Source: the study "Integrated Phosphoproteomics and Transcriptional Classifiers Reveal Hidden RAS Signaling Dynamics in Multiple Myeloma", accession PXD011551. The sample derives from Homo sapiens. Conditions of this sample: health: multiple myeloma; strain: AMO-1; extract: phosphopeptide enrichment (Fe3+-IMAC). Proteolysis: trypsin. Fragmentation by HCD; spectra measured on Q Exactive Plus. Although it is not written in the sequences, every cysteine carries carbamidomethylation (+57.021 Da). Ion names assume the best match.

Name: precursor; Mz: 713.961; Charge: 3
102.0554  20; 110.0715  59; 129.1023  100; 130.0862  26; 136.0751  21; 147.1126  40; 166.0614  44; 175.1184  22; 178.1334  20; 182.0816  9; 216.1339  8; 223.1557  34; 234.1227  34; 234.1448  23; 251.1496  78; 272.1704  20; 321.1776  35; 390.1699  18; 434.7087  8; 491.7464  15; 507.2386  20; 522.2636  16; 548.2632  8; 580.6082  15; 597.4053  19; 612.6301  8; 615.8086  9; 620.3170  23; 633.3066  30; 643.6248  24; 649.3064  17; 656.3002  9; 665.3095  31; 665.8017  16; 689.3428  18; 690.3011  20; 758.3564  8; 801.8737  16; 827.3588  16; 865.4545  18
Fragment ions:
147.1126 → y1 +K
234.1448 → y2 +S
321.1776 → y3 +S
507.2386 → y5 +GE
620.3170 → y6 +L
251.1496 → b2 +LH
129.1023 → y1-H2O
130.0862 → y1-NH3
216.1339 → y2-H2O
689.3428 → y7-H3PO4
548.2632 → b9-H3PO4²⁺
223.1557 → a2
102.0554 → immonium E
110.0715 → immonium H
Candidate peptides: {"LHKRDS[+79.9663]FDNCS[+79.9663]LGESSK": 0.99}
Intensity explained: 50%
Bonds covered: 6 of 16
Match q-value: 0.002
Protein: Telomere-associated protein RIF1 (RIF1, Q5UIP0)
Residues: 1683-1699
Measured neutral mass: 2138.861 Da
Order taken from the database: L1-H2, K3-S11, G13-E14